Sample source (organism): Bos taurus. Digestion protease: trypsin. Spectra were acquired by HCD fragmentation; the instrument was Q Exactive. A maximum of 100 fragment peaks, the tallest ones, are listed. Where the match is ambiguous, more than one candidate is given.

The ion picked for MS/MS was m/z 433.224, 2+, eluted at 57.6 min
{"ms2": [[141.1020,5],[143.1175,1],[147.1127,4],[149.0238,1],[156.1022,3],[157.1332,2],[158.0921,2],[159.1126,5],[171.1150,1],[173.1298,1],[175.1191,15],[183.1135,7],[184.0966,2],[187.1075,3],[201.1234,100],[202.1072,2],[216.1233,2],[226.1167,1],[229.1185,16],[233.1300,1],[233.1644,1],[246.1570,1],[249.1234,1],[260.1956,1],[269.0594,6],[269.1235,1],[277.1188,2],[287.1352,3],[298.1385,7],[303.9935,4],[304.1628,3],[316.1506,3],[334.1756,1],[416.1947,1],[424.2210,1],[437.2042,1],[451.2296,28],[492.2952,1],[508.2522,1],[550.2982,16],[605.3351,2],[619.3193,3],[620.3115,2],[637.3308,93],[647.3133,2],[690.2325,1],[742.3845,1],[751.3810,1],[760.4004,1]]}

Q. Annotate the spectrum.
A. y(1) at 175.1191; y(2) at 304.1628; y(3) at 451.2296; y(4) at 550.2982; y(5) at 637.3308; b(2) at 229.1185; b(3) at 316.1506; y(1)-NH3 at 158.0921; y(2)-NH3 at 287.1352; y(5)-H2O at 619.3193; b(3)-H2O at 298.1385; a(2) at 201.1234; p-H2O++ at 424.2210; SV-CO internal at 159.1126; SV internal at 187.1075; FE-CO internal at 249.1234; FE internal at 277.1188; SVF internal at 334.1756

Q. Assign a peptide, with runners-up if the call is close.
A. DLSVFER, probability 0.99

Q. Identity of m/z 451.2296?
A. At m/z 451.2296 the ion is y(3), which denotes the last 3 residues (FER), charge 1+.

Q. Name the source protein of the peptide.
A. Nesprin-2 (SYNE2, F1MF78), residues 2910 to 2916.

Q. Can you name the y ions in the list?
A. y1, y2, y3, y4 and y5.